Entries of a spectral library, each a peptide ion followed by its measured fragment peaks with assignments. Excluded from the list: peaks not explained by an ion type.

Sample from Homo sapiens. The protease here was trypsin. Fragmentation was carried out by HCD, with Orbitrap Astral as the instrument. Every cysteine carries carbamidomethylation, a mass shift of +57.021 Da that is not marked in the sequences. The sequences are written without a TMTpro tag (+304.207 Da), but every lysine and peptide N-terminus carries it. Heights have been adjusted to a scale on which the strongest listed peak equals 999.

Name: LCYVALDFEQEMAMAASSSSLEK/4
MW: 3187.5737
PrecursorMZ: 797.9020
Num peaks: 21
120.080 484 immonium F
136.075 466 immonium Y
229.117 104 internal LD
240.098 101 internal EQ-H2O
258.108 218 internal EQ
277.118 241 internal FE
300.155 128 internal ALD
305.214 115 cleaved tag
369.140 118 internal EQE-H2O
387.150 163 internal EQE
418.297 242 b1
451.318 689 y1
562.352 108 y2-H2O
578.329 404 b2
580.365 999 y2
693.447 281 y3
741.392 705 b3
780.477 174 y4
840.459 491 b4
911.496 359 b5
1024.583 102 b6
Posterior probability: 0.99

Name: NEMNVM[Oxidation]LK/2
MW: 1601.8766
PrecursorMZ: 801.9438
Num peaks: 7
451.317 922 y1
548.305 409 b2
746.508 240 y4-CH4SO
769.942 999 p-CH4SO++
864.463 381 a5
892.452 965 b5
1039.487 217 b6
Posterior probability: 0.95

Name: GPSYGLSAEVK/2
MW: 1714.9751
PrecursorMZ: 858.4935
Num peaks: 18
362.235 914 b1
451.320 999 y1
546.323 269 b3
550.389 842 y2
679.425 410 y3
681.386 428 a4
709.385 181 b4
750.467 277 y4
766.403 486 b5
837.505 332 y5
879.490 423 b6
950.583 163 y6
966.526 176 b7
1007.604 236 y7
1138.611 221 a9
1166.605 574 b9
1170.661 310 y8
1354.760 238 y10
Posterior probability: 0.99